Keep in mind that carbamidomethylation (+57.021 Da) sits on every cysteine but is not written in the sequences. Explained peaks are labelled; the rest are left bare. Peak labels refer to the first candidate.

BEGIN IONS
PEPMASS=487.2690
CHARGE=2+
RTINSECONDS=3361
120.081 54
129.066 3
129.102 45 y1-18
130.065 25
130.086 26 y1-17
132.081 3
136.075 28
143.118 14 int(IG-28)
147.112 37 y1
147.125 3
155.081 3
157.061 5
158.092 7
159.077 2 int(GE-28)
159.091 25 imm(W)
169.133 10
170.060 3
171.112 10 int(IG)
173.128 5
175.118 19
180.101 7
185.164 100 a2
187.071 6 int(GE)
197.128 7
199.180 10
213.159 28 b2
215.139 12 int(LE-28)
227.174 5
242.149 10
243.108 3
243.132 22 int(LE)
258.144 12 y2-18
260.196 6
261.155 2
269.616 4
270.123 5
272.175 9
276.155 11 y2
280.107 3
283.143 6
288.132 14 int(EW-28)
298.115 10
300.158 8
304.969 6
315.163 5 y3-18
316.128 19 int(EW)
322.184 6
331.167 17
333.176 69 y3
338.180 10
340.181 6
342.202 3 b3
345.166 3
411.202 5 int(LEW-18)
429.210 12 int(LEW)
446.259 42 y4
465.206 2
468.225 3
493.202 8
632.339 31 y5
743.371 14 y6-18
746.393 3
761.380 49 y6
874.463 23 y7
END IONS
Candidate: VLEWIGEK
Est. probability: 0.99
Also possible: none
Modifications: none
Share of listed intensity explained: 66%
Protein match: Integrator complex assembly factor WDR73 (Wdr73, Q9CWR1)
Protein's organism: Mus musculus
Residues the ladder does not order: none

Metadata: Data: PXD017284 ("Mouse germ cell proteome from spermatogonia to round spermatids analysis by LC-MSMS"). This sample is of Mus musculus origin. Sample details: material: male germ cells; fraction: fraction 2. The proteins underwent trypsin digestion. Fragmentation was carried out by HCD, with Q Exactive HF as the instrument.